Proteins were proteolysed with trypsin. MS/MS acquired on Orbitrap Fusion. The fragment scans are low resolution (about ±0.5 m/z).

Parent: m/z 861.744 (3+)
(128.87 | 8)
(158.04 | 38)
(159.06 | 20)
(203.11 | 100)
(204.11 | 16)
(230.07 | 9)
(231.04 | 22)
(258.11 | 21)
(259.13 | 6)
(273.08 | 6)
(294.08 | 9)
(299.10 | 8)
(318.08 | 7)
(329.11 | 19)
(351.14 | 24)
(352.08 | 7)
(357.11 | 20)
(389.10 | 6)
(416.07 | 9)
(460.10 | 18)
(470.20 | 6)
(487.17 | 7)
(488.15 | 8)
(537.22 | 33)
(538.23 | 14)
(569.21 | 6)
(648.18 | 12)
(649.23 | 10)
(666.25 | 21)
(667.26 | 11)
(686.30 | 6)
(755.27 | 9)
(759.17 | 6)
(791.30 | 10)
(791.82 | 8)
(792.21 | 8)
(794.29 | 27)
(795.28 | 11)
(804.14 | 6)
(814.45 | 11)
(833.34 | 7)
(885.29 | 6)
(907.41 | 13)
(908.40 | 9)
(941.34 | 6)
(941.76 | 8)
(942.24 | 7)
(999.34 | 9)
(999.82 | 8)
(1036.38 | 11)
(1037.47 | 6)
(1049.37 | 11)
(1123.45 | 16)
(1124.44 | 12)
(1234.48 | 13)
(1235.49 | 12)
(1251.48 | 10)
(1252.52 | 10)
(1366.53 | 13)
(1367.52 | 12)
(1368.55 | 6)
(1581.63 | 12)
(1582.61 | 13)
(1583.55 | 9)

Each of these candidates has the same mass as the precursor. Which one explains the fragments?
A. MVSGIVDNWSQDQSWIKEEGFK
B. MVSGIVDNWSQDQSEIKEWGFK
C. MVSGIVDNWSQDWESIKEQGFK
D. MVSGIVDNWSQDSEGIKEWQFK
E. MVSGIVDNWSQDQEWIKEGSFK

Answer: B
Compare the matched b and y ions: 13 for A, 17 for B, 11 for C, 10 for D and 11 for E.

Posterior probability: 99%
Peak annotations: {"a(2)": 203.11, "b(2)": 231.04, "y(2)": 294.08, "b(3)": 318.08, "y(3)": 351.14, "y(3) iso1": 352.08, "b(4)-H2O": 357.11, "b(5)-H2O": 470.20, "b(5)": 488.15, "y(4)": 537.22, "y(4) iso1": 538.23, "b(6)-H2O": 569.21, "y(5)-H2O": 648.18, "y(5)": 666.25, "y(5) iso1": 667.26, "y(13)++": 791.30, "y(6)": 794.29, "y(6) iso1": 795.28, "y(7)": 907.41, "y(7) iso1": 908.40, "y(15)++": 941.76, "y(16)++": 999.34, "y(8)": 1036.38, "y(8) iso1": 1037.47, "y(9)": 1123.45, "y(9) iso1": 1124.44, "y(10)-NH3": 1234.48, "y(10)-NH3 iso1": 1235.49, "y(10)": 1251.48, "y(11)": 1366.53, "y(11) iso1": 1367.52, "y(13)": 1581.63, "y(13) iso1": 1582.61}